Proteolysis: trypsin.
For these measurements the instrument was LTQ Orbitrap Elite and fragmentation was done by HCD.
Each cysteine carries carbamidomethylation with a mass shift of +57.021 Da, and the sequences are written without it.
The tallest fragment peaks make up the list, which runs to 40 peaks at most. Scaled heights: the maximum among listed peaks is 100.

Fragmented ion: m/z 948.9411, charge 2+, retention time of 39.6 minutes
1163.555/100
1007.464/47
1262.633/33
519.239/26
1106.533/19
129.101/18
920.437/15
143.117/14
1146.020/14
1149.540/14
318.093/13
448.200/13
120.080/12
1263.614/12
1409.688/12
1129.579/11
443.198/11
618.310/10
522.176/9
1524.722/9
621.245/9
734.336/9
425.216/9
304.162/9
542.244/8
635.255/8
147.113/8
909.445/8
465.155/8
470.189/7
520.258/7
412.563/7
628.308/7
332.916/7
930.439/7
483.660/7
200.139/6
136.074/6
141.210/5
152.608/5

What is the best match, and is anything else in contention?
GISDDFVGVSNSTVADADK, 99%

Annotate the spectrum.
120.080: imm(F) | 129.101: y1-H2O | 143.117: a2 | 147.113: y1 | 318.093: int. SDD | 448.200: y4 | 470.189: b5-H2O | 519.239: y5 | 618.310: y6 | 734.336: b7 | 920.437: y9 | 1007.464: y10 | 1106.533: y11 | 1163.555: y12 | 1262.633: y13 | 1409.688: y14 | 1524.722: y15

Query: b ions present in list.
b7.

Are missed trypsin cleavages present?
No.

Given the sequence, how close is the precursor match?
The calculated value is m/z 948.9447, and the resulting error is -3.8 ppm.

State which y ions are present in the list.
y1, y4, y5, y6, y9, y10, y11, y12, y13, y14 and y15.